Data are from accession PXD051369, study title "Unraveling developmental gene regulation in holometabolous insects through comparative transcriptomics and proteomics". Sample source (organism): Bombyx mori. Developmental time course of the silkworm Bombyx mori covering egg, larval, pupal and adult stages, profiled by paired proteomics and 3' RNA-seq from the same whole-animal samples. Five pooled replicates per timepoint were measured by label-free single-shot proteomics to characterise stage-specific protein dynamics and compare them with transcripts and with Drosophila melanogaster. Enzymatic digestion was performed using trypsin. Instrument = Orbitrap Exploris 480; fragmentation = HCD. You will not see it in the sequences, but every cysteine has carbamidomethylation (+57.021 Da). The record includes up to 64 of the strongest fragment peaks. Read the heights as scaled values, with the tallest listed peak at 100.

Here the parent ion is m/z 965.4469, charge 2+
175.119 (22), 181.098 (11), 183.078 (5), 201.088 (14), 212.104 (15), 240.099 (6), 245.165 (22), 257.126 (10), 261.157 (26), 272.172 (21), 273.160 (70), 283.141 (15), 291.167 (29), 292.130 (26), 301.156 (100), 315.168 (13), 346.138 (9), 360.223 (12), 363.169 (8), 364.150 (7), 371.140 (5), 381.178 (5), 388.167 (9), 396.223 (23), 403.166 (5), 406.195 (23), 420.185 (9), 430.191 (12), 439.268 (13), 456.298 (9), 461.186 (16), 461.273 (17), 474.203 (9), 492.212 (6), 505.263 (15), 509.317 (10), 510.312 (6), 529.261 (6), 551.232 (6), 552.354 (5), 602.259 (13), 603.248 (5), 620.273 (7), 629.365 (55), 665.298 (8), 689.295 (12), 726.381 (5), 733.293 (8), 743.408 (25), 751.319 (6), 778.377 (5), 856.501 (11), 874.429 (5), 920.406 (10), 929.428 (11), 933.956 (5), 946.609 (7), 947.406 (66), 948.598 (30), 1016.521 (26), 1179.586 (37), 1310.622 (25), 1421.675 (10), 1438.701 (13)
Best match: EAYQQMYCINPATVNK, probability 0.99
Chemical formula: C83H128N22O27S2
Share of listed intensity explained: 40%
Backbone bonds with an ion: 12 of 15
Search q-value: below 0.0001
Protein: Uncharacterized protein (A0A8R1WFY7)
Protein's organism: Bombyx mori
Observed mass: 1928.879 Da
Stretches of unproven order: E1-A2, P11-A12, N15-K16
Labelled peaks: 629.365 -> y6; 1179.586 -> y10; 1016.521 -> y9; 261.157 -> y2; 743.408 -> y7; 1310.622 -> y11; 396.223 -> int. INPA; 461.273 -> y4; 283.141 -> int. NPA; 201.088 -> b2; 602.259 -> b5-18; 315.168 -> int. TVN; 1438.701 -> y12; 360.223 -> y3; 856.501 -> y8; 1421.675 -> y12-17; 474.203 -> b4-18; 388.167 -> int. QQM; 346.138 -> b3-18; 733.293 -> b6-18; 363.169 -> int. AYQ; 364.150 -> b3; 620.273 -> b5; 492.212 -> b4; 751.319 -> b6; 551.232 -> int. YQQM; 603.248 -> b5-17; 183.078 -> b2-18; 726.381 -> y7-17